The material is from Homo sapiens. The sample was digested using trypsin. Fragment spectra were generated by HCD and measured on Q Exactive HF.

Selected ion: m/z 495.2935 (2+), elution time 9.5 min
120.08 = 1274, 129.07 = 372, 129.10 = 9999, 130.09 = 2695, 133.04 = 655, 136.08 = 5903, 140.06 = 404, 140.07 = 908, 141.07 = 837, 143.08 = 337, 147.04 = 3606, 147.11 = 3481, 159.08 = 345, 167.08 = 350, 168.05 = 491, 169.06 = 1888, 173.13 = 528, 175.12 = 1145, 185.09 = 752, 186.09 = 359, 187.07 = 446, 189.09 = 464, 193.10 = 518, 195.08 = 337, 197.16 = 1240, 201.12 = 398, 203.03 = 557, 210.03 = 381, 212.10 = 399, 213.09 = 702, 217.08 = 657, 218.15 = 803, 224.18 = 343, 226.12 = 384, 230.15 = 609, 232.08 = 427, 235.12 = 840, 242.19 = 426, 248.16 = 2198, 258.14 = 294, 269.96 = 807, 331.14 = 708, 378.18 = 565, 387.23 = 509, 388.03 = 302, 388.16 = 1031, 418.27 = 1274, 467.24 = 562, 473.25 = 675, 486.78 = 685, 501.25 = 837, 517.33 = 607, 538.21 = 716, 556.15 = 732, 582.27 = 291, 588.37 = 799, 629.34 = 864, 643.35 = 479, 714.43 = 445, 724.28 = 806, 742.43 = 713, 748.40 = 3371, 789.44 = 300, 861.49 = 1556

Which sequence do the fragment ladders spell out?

The precursor m/z of 495.2935 at charge 2+ translates to a neutral mass of 988.572 Da.

The y-ion series, read from the C-terminus, with a start of 19.018 (water plus a proton):
y1 147.11: +128.09 = K
y2 248.16: +101.05 = T
y4 418.27: +170.11 = possibly A + V, or G + L/I
y5 517.33: +99.06 = V
y6 588.37: +71.04 = A
y7 748.40: +160.03 = C(+57.02)
y8 861.49: +113.09 = L/I
MH+ exceeds the last y ion by 128.09, corresponding to K

The b ions, taken from the N-terminus, build up from a proton (1.007):
b2 242.19: +241.18 = possibly K + L/I
b4 473.25: +231.06 = possibly A + C(+57.02)
b 629.34: +156.09 = possibly R, or G + V
b 742.43: +113.09 = L/I
Gap from the last b ion to MH+ - H2O: 229.14 = possibly K + T

From b 629.34, y 418.27 and the neutral mass: 57.02 = G

The matching peptide is KIC[Carbamidomethyl]AVGITK; 988.574 Da is its calculated mass. The mass differences alone cannot distinguish L from I.

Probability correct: 0.99
Matched peaks:
129.10  y1-18
130.09  y1-17
133.04  immonium C(cam)
147.11  y1
201.12  y4-17(2+)
224.18  b2-18
230.15  y2-18
242.19  b2
248.16  y2
331.14  internal C[Carbamidomethyl]AV
388.16  internal C[Carbamidomethyl]AVG
418.27  y4
473.25  b4
486.78  precursor-17(2+)
517.33  y5
588.37  y6
629.34  b6
714.43  a7
742.43  b7
748.40  y7
861.49  y8